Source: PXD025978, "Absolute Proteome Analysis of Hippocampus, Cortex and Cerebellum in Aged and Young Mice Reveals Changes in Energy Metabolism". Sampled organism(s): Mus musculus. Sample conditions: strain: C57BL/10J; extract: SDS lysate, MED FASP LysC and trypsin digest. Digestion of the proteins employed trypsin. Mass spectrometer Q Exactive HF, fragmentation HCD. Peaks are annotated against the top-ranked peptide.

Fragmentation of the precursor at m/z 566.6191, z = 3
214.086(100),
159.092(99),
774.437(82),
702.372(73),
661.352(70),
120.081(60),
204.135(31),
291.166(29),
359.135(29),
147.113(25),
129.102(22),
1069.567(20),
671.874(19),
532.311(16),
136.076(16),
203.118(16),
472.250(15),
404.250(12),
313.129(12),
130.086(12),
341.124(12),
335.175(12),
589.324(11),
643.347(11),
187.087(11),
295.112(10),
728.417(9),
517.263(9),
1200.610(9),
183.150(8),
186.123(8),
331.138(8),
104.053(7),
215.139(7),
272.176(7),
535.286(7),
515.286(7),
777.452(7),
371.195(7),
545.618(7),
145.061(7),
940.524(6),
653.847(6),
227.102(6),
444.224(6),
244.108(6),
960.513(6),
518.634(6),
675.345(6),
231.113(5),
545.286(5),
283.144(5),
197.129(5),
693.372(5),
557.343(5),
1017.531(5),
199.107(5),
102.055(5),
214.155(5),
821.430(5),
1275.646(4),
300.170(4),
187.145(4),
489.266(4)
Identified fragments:
147.113 → y1+ +K
204.135 → y2+ +G
335.175 → y3+ +M
589.324 → y10++
653.847 → y11++ +E
702.372 → y12++ +P
295.112 → b2+ +FM[Oxidation]
129.102 → y1-H2O+
130.086 → y1-NH3+
186.123 → y2-H2O+
693.372 → y12-H2O++
231.113 → b2-CH4SO+
545.286 → parent-CH4SO+++
102.055 → E immonium
104.053 → M immonium
120.081 → F immonium
545.618 → parent-CH4SO+++ isotope
Call: FM[Oxidation]PESPRFLLEMGK
Confidence: probable, 90%
Also possible: none
PTMs: oxidation on M2; Theoretical neutral mass: 1696.8317 Da; Error: +2.2 ppm; Share of listed intensity explained: 29%; Bonds covered: 6 of 13; From protein: Synaptic vesicle glycoprotein 2B (Sv2b, Q8BG39); Position in protein: 296-309; Taxon: Mus musculus; Precursor neutral mass: 1696.835 Da; Residues the ladder does not order: F1-M2, S5-E11